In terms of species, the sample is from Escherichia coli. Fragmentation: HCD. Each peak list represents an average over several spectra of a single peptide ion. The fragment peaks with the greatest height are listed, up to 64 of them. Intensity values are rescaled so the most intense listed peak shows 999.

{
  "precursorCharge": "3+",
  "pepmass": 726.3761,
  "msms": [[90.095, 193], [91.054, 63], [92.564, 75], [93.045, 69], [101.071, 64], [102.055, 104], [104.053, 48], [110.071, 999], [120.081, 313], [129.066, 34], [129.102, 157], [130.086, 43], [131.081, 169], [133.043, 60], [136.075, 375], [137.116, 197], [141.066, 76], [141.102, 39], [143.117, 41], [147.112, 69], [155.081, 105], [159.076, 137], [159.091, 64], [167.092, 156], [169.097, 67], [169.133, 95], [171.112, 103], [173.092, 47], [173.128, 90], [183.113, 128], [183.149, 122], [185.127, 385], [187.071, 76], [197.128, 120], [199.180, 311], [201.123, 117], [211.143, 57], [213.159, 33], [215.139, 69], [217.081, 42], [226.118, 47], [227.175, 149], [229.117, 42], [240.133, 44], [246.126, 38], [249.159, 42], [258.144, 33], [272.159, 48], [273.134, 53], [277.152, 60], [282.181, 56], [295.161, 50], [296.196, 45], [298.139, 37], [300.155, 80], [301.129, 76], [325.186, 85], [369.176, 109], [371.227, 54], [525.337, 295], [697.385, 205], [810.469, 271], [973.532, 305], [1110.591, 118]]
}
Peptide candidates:
1. SANC[Carboxymethyl]LK[Label:13C(6)15N(2)]AEAIHYIGDLVQR[Label:13C(6)15N(4)], probability 0.90
Modified residues: carboxymethylation on C4, a heavy SILAC label on K6 and a heavy SILAC label on R19 | Chemical formula: C81[13C]12H151N21[15N]6O30S | Matched intensity: 53% | Protein: DNA-directed RNA polymerase subunit alpha (rpoA, P0A7Z4) | Taxon: Escherichia coli | Stretches of unproven order: S1-A2, N3-I10, G14-D15, L16-Q18
Identified fragments: 101.071 Q immonium, 102.055 E immonium, 110.071 H immonium, 131.081 a2, 136.075 Y immonium, 141.066 b2-H2O, 143.117 internal IG-CO, 159.076 b2, 171.112 internal IG, 185.127 y1, 201.123 internal DL-CO, 213.159 internal LV, 229.117 internal DL, 249.159 internal YI-CO, 273.134 internal HY-CO, 277.152 internal YI, 301.129 internal HY, 369.176 b7-NH3²⁺, 525.337 y4, 697.385 y6, 810.469 y7, 973.532 y8, 1110.591 y9